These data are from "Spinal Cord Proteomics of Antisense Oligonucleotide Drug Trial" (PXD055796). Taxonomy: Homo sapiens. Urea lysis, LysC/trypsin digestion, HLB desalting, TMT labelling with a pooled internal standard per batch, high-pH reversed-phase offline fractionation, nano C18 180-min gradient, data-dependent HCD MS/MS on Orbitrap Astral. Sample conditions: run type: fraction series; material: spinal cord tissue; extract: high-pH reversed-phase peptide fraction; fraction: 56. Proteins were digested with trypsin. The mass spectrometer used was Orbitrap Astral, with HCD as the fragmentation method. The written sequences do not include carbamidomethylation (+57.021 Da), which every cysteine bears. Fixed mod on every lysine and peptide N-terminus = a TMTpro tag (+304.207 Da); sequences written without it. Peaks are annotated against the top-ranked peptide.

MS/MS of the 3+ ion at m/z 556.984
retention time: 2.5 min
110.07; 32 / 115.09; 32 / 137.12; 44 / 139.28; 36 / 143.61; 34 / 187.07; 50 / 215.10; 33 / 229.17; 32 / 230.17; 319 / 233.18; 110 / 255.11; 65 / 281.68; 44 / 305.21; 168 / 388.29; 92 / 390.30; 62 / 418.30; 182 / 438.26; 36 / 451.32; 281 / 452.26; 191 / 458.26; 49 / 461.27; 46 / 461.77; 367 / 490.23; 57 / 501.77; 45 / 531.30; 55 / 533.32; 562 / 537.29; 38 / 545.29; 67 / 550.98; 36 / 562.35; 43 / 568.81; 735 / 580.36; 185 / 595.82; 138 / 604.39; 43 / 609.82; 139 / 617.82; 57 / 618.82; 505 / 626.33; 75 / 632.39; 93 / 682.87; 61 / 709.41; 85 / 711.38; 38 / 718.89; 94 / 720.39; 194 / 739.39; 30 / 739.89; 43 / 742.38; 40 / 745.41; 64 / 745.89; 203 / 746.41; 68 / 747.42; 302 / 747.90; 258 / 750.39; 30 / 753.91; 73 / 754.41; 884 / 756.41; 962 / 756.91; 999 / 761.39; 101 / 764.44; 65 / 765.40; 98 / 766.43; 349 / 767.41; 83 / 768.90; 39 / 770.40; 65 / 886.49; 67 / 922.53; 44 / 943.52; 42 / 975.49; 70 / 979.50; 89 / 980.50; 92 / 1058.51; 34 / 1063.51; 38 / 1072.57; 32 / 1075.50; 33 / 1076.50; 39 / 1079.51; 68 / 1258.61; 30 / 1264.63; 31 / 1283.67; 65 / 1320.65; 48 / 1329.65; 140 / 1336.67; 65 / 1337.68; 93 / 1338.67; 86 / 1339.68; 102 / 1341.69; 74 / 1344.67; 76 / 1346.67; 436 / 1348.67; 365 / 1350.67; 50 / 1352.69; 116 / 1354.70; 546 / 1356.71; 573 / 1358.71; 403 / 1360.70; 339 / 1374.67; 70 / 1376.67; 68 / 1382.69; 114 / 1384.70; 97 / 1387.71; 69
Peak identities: 568.81 y7^2 | 533.32 b2 | 461.77 y5^2 | 766.43 y4 | 747.42 b4 | 451.32 y1 | 452.26 b5^2 | 580.36 y2 | 418.30 b1 | 305.21 intact tag | 609.82 b8^2 | 632.39 b3 | 709.41 y3 | 626.33 y8^2 | 545.29 b7^2 | 886.49 b5-NH3 | 390.30 a1 | 617.82 y8-NH3^2 | 922.53 y5 | 281.68 y2-H2O^2 | 562.35 y2-H2O | 604.39 a3 | 943.52 b6-NH3 | 550.98 prec-H2O^3 | 1072.57 b7-NH3
Sequence: IDVDRGEEK [confident, 99%]
Modified residues: only the fixed ones | Backbone bonds with an ion: 8 of 8 | Source protein: Aquaporin-4 (AQP4, P55087) | Location: 302-310 | Species: Homo sapiens | Neutral mass: 1667.930 Da | Order taken from the database: none